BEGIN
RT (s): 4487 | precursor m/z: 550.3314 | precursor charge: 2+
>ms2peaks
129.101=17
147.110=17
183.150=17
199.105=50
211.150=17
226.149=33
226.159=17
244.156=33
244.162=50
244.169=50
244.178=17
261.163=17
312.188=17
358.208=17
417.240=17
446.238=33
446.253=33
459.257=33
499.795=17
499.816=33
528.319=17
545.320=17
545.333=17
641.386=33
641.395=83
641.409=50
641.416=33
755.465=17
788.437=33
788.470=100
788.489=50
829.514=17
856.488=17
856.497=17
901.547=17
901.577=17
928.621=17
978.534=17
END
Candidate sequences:
1. TPIFGLQVPK - 0.99
Modified residues: none
Elemental formula: C53H86N12O13
Theoretical neutral mass: 1098.6437 Da
Error: +4.1 ppm
Bonds covered: 5 of 9
Protein's organism: Chlamydomonas reinhardtii
Termini: one end was not made by the enzyme
Peak identities:
129.101 → y1-H2O
147.110 → y1
199.105 → b2
244.169 → y2
312.188 → b3
358.208 → int. PIF
446.238 → int. FGLQ
459.257 → b4
528.319 → int. PIFGL
641.395 → y6
788.470 → y7
856.497 → b8
901.547 → y8

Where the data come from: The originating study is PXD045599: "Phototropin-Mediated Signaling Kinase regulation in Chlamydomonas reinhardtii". The sample was sourced from Chlamydomonas reinhardtii. Proteins were cut into peptides with trypsin. Spectra from TripleTOF 5600.